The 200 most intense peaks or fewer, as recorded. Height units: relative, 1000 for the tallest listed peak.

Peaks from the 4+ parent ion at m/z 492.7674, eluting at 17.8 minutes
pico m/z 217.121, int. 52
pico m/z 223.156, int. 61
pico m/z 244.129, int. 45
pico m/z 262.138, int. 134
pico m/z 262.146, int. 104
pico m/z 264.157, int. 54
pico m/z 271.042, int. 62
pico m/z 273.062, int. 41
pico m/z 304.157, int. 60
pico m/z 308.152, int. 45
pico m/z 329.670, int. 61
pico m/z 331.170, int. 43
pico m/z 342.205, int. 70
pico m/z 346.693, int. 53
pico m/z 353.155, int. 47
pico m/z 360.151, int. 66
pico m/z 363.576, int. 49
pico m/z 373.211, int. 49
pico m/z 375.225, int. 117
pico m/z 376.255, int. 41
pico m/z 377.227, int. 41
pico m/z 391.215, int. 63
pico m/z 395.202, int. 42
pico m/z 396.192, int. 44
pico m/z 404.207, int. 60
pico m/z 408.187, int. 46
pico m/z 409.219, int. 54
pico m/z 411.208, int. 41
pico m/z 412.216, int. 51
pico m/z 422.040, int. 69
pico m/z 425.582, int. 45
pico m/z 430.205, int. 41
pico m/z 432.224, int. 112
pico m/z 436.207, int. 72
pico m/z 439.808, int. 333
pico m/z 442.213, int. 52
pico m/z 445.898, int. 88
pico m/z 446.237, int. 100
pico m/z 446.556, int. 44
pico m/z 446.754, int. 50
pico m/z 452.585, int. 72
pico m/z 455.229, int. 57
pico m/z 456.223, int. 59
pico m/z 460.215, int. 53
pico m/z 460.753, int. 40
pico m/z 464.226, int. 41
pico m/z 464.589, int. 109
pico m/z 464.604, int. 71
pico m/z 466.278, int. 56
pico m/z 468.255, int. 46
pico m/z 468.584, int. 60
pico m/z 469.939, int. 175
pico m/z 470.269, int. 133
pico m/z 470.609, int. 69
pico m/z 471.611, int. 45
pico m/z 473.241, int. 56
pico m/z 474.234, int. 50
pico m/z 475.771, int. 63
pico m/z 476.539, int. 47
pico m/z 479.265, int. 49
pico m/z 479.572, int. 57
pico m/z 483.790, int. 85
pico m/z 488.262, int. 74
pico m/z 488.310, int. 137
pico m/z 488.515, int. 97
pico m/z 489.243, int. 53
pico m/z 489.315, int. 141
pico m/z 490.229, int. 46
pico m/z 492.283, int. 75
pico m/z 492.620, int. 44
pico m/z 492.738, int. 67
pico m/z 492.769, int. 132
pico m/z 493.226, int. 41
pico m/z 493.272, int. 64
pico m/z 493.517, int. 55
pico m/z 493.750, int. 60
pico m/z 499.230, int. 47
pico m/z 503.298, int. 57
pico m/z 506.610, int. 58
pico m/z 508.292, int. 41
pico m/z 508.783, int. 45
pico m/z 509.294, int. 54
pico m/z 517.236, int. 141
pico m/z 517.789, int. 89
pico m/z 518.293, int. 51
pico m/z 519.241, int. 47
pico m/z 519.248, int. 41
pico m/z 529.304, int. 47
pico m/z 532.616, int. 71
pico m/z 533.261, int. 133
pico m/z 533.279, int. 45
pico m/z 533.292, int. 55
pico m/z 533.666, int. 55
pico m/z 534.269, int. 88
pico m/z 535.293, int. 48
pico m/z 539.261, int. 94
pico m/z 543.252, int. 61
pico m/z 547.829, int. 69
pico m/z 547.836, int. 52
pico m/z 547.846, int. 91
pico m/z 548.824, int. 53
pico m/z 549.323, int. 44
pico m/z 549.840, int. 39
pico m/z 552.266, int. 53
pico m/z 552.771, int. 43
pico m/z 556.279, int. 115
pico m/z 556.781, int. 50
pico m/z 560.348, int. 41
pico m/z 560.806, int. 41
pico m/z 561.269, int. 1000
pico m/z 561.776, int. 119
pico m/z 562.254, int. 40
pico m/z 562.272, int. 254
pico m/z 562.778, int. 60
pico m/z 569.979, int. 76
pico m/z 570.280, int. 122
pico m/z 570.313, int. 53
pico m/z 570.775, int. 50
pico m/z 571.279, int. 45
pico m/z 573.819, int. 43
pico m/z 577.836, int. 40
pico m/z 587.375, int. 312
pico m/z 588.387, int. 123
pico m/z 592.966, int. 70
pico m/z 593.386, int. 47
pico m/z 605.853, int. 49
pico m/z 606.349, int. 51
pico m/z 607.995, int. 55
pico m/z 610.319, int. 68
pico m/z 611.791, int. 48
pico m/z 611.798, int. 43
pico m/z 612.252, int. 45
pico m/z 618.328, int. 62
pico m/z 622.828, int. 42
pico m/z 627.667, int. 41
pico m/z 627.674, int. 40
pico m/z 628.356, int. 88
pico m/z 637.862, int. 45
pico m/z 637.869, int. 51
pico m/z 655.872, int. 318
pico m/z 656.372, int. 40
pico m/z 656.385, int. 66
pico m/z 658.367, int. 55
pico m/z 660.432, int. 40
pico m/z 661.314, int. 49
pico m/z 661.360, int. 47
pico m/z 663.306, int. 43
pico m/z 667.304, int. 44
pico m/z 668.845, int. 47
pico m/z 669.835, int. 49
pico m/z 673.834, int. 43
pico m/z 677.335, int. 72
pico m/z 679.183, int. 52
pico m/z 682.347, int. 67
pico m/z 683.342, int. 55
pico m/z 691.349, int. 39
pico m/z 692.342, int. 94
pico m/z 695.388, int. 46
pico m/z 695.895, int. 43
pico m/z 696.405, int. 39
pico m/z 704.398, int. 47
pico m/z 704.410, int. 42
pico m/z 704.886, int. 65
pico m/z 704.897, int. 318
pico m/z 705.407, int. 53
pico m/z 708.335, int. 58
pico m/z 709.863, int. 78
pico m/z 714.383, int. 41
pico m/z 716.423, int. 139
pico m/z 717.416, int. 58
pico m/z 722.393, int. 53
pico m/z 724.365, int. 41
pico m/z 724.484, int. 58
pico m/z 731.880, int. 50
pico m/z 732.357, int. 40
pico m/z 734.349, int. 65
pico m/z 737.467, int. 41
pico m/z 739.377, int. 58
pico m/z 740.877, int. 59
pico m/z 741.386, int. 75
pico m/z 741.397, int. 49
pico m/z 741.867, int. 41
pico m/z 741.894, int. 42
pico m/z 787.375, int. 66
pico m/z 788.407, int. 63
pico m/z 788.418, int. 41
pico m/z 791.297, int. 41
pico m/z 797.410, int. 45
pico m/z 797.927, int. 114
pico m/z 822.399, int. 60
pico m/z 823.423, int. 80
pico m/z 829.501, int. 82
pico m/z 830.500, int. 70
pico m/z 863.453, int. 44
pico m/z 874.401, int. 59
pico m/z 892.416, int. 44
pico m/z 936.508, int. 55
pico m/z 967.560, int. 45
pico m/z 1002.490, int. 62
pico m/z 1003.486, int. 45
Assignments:
| m/z | ion |
|---|---|
| 262.138 | y2 +DK |
| 375.225 | y3 +I |
| 488.310 | y4 +L |
| 587.375 | y5 +V |
| 716.423 | y6 +E |
| 829.501 | y7 +I |
| 483.790 | y8 2+ +H |
| 547.829 | y9 2+ +K |
| 655.872 | y11 2+ +TD |
| 704.398 | y12 2+ +P |
| 469.939 | y12 3+ |
| 627.674 | y16 3+ |
| 460.215 | b4 |
| 561.269 | b5 +T |
| 874.401 | b8 +PTD |
| 1002.490 | b9 +K |
| 570.280 | b10 2+ +H |
| 691.349 | b12 2+ +IE |
| 740.877 | b13 2+ +V |
| 797.410 | b14 2+ +L |
| 607.995 | b16 3+ +ID |
| 244.129 | y2-H2O |
| 695.388 | y12-H2O 2+ |
| 442.213 | b4-H2O |
| 543.252 | b5-H2O |
| 682.347 | b12-H2O 2+ |
| 731.880 | b13-H2O 2+ |
| 732.357 | b13-NH3 2+ |
| 788.407 | b14-H2O 2+ |
| 331.170 | a3 |
| 432.224 | a4 |
| 488.262 | parent-H2O 4+ |
| 488.515 | parent-NH3 4+ |
| 492.769 | parent 4+ |
| 342.205 | internal-IEV |
| 474.234 | internal-DRTT |
| 479.265 | internal-HIEV |
| 508.292 | internal-KHIE |
| 470.269 | y12 3+ isotope |
| 562.272 | b5 isotope |
| 656.372 | y11 2+ isotope |
| 695.895 | y12-H2O 2+ isotope |
| 741.386 | b13 2+ isotope |
| 741.894 | b13 2+ 2nd isotope |
| 830.500 | y7 isotope |
| 1003.486 | b9 isotope |
Top candidate: SDRTTPTDKHIEVLIDK, confident, 99%
Formula: C84H142N24O30 | Calculated mass: 1967.0324 Da | Precursor mass error: +4.1 ppm | Explained intensity: 34% | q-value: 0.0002 | Protein match: Sterol carrier protein 2 (Scp2, P32020) | Residues: 134-150 | Measured neutral mass: 1967.040 Da | Residues the ladder does not order: D2-T4, T7-D8

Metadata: Organism of origin: Mus musculus. Conditions of this sample: material: liver; extract: endogenous peptide extract. No protease digestion was performed before the peptides were measured. Spectra were acquired on timsTOF HT.